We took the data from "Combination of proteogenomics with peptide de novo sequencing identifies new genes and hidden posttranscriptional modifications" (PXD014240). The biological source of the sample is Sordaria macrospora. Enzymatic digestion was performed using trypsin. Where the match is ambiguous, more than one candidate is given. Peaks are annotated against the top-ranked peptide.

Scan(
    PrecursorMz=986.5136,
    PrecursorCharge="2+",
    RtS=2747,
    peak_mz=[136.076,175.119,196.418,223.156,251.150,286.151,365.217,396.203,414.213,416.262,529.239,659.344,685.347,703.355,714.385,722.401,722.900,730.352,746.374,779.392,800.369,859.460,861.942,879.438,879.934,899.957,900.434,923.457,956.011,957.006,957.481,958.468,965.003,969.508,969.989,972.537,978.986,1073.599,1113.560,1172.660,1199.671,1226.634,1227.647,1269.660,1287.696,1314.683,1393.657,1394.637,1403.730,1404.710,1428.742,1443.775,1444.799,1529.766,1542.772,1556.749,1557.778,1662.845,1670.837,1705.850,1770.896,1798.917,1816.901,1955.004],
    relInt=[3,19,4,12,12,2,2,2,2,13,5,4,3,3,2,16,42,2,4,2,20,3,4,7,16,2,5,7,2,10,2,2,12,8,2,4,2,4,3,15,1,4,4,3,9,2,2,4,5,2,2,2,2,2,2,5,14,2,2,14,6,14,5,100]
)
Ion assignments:
136.076 Imm-Y
175.119 y(1)
223.156 a(2)
251.150 b(2)
286.151 y(2)-NH3
396.203 b(3)-H2O
414.213 b(3)
416.262 y(3)
529.239 b(4)
659.344 y(6)
685.347 b(5)
722.401 y(13)++
746.374 y(7)
800.369 b(6)
859.460 y(8)
972.537 y(9)
1073.599 y(10)
1113.560 b(9)
1172.660 y(11)
1226.634 b(10)
1227.647 b(10) M+1
1269.660 y(12)-H2O
1287.696 y(12)
1443.775 y(13)
1556.749 b(14)
Assignment: HIYDRDVTLLSGGELQR, probability 99%
Mods: none
Monoisotopic mass: 1971.0174 Da
Matched intensity: 35%
Bonds covered: 12 of 16
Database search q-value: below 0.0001
From protein: ABC transporter domain-containing protein (SMACR_02792, A0A8S8ZVH1)
Protein's organism: Sordaria macrospora
Observed mass: 1971.013 Da
Order not shown by the fragments: H1-I2, G12-E14, L15-Q16